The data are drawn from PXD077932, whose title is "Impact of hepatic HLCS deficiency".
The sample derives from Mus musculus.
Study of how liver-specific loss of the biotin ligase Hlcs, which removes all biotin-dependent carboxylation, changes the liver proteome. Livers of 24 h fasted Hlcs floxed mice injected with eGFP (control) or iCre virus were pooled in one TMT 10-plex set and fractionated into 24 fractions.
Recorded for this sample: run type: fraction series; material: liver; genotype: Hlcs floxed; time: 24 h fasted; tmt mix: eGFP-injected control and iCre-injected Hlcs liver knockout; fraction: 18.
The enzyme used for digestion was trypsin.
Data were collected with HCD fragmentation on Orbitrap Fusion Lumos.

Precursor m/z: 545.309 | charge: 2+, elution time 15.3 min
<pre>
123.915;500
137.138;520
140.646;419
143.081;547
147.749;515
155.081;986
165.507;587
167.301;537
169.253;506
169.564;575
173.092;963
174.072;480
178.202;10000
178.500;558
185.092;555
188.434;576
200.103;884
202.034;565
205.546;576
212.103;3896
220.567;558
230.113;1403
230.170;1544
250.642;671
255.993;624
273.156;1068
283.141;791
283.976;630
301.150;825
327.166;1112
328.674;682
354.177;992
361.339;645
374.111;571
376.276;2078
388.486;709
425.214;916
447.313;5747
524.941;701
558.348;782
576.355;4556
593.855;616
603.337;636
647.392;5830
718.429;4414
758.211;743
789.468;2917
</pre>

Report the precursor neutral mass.
It comes to 1088.603 Da, via (m/z − 1.00728) × 2.

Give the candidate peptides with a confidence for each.
ATGAAAAEAK(tmt) (almost certain)

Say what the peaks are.
int. AA at 143.081, b2-H2O+ at 155.081, b2+ at 173.092, int. GAA at 200.103, b3-H2O+ at 212.103, b3+ at 230.113, cleaved tag at 230.170, a4+ at 273.156, b4-H2O+ at 283.141, b4+ at 301.150, b5-H2O+ at 354.177, y1+ at 376.276, b6-H2O+ at 425.214, y2+ at 447.313, y3-H2O+ at 558.348, y3+ at 576.355, y4+ at 647.392, y5+ at 718.429, y6+ at 789.468